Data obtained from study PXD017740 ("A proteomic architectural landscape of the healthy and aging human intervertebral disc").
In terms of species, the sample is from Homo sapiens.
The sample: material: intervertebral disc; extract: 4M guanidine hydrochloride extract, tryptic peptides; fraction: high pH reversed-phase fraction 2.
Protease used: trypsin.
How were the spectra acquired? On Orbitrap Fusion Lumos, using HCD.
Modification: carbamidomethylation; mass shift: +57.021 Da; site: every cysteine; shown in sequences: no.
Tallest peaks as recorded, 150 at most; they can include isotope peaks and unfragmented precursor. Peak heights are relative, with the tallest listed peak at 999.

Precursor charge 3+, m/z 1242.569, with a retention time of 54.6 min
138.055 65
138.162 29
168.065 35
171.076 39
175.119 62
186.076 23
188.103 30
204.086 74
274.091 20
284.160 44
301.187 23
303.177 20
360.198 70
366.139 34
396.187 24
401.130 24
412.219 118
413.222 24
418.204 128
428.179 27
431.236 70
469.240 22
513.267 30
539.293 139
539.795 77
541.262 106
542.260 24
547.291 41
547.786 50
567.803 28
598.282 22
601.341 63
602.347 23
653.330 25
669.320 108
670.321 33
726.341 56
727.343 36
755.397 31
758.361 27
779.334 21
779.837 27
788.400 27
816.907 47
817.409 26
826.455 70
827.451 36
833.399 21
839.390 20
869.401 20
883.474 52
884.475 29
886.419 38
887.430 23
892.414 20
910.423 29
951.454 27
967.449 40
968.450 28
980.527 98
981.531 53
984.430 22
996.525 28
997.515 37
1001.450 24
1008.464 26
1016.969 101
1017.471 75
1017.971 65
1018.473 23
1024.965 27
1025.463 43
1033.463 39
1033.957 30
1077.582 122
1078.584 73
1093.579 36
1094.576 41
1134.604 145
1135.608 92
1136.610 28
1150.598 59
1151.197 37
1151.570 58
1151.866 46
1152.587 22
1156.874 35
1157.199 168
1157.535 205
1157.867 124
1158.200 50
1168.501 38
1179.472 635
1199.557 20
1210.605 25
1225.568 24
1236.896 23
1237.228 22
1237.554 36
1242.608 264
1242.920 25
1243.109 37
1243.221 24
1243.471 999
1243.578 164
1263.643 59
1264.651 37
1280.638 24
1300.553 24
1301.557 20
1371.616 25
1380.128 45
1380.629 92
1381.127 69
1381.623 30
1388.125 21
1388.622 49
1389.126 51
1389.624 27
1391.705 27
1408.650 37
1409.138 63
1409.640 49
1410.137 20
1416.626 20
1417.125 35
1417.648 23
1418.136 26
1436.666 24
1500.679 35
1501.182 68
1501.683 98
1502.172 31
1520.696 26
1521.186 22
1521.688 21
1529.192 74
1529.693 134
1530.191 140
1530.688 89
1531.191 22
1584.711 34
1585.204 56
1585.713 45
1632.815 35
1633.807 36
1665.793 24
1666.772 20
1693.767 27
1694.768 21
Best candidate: AGEP(ox)GLQGP(ox)AGP(ox)P(ox)GEKGEP(ox)GDDGPSGAEGPPGPQGLAGQR
Assignment confidence: fair
Other candidates: none found
Fragment ions: internal-P(ox)G (171.076), y1 (175.119), internal-P(ox)GL (284.160), y2 (303.177), y3 (360.198), internal-P(ox)GDD (401.130), internal-P(ox)GLQ (412.219), internal-P(ox)GLQ M+1 (413.222), b5 (428.179), y4 (431.236), internal-P(ox)GLQG (469.240), a6 (513.267), y11^2+ (539.293), y11^2+ M+1 (539.795), b6 (541.262), b6 M+1 (542.260), y12^2+ (567.803), internal-P(ox)P(ox)GEKG (598.282), y6 (601.341), y6 M+1 (602.347), b7 (669.320), b7 M+1 (670.321), b8 (726.341), b8 M+1 (727.343), y17^2+ (788.400), y18^2+ (816.907), y18^2+ M+1 (817.409), y8 (826.455), y8 M+1 (827.451), b9 (839.390), y9 (883.474), y9 M+1 (884.475), b10-H2O (892.414), b10 (910.423), b11 (967.449), b11 M+1 (968.450), y10 (980.527), y10 M+1 (981.531), y22-NH3^2+ (1008.464), y22^2+ (1016.969), y22^2+ M+1 (1017.471), y22^2+ M+2 (1017.971), y22^2+ M+3 (1018.473), y11 (1077.582), y11 M+1 (1078.584), y12 (1134.604), y12 M+1 (1135.608), y12 M+2 (1136.610), y37^3+ (1156.874), parent-NH3^3+ (1236.896), parent-NH3^3+ M+1 (1237.228), parent-NH3^3+ M+2 (1237.554), y13 (1263.643), y13 M+1 (1264.651), y29-NH3^2+ (1371.616), y29^2+ (1380.128), y29^2+ M+1 (1380.629), y29^2+ M+2 (1381.127), y29^2+ M+3 (1381.623), y15 (1391.705), y30^2+ (1408.650), y32^2+ (1500.679), y32^2+ M+1 (1501.182), y32^2+ M+2 (1501.683), y33^2+ (1529.192), y33^2+ M+1 (1529.693), y33^2+ M+2 (1530.191), y33^2+ M+3 (1530.688), y34-NH3^2+ (1584.711), y34-NH3^2+ M+1 (1585.204), y34-NH3^2+ M+2 (1585.713), y18 (1632.815), y18 M+1 (1633.807), b18 (1693.767), b18 M+1 (1694.768)